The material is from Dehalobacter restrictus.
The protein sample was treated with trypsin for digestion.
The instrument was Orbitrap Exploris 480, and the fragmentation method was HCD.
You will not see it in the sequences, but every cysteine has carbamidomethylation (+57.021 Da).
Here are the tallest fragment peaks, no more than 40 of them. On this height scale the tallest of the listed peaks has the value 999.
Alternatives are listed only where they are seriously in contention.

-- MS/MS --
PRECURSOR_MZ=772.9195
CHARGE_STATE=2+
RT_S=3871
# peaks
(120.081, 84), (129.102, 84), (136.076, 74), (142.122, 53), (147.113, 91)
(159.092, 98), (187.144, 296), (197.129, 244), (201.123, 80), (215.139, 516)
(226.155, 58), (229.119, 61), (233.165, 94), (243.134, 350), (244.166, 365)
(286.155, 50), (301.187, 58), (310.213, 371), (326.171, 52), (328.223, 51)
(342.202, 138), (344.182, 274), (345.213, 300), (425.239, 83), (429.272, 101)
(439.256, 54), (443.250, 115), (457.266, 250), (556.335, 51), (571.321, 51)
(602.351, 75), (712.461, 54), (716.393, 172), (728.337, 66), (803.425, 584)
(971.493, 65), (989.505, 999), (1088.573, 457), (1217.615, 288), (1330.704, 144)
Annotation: 147.113 y(1) | 244.166 y(2) | 345.213 y(3) | 602.351 y(6) | 716.393 y(7) | 803.425 y(8) | 989.505 y(9) | 1088.573 y(10) | 1217.615 y(11) | 1330.704 y(12) | 215.139 b(2) | 328.223 b(3) | 457.266 b(4) | 556.335 b(5) | 129.102 y(1)-H2O | 226.155 y(2)-H2O | 971.493 y(9)-H2O | 197.129 b(2)-H2O | 310.213 b(3)-H2O | 439.256 b(4)-H2O | 187.144 a(2) | 429.272 a(4) | 201.123 SI internal | 229.119 EV internal | 243.134 LE internal | 286.155 VW internal | 326.171 TLE-H2O internal | 342.202 LEV internal | 344.182 TLE internal | 443.250 TLEV internal | 159.092 immonium W
Putative IDs: {"LTLEVWSNGSITPK": "99%"}
Molecular formula: C70H113N17O22
Calculated monoisotopic mass: 1543.8246 Da
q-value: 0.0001
Source protein: DNA-directed RNA polymerase subunit alpha (rpoA, A0A857DEH5)
Location: 194-207
Species: Dehalobacter restrictus
Residues the ladder does not order: L1-T2, G9-I11